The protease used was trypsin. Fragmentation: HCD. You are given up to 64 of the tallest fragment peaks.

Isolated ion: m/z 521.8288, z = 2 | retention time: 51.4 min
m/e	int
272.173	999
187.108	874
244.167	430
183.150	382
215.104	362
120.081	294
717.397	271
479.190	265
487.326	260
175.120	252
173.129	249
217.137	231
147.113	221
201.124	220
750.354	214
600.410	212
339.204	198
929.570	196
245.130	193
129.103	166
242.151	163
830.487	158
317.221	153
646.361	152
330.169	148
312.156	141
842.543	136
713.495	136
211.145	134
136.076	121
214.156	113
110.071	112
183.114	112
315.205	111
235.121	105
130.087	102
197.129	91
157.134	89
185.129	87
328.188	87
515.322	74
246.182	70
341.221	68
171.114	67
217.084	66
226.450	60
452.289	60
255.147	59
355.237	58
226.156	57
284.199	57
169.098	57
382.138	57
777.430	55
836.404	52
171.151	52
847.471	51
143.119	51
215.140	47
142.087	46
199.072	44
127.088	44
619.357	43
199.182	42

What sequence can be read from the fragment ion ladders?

Neutral mass 1041.643 Da (precursor m/z 521.8288, 2+).

Stepping through the y ions from the C-terminus, beginning from water plus a proton (19.018):
y1 147.113: +128.095 = K
y2 246.182: +99.069 = V
y3 317.221: +71.039 = A
y5 487.326: +170.105 = a gap that could be A + V, or G + L/I
y6 600.410: +113.084 = L/I
y7 713.495: +113.085 = L/I
y8 842.543: +129.048 = E
y9 929.570: +87.027 = S
Between the last y ion and the whole peptide (MH+): 113.08 = L/I

In the b series, reading runs from the N-terminus and begins at a proton (1.007):
b2 201.124: +200.117 = a gap that could be L/I + S, or T + V
b3 330.169: +129.045 = E

These singly charged ions give only part of the sequence: LSELL{170.105}AVK. Mass does not tell L from I, so L stands for either.

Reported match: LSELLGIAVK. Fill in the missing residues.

GI accounts for the 170.105 gap (calc. 170.106).
Whole peptide: calculated 1041.643 Da, measured 1041.643.

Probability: 99%
Labelled peaks: 129.103 = y1-H2O; 130.087 = y1-NH3; 147.113 = y1; 173.129 = a2; 183.114 = b2-H2O; 201.124 = b2; 242.151 = int(GIA); 244.167 = y5(2+); 246.182 = y2; 284.199 = int(LLG); 312.156 = b3-H2O; 317.221 = y3; 330.169 = b3; 341.221 = int(GIAV); 355.237 = int(LGIA); 487.326 = y5; 600.410 = y6; 713.495 = y7; 842.543 = y8; 929.570 = y9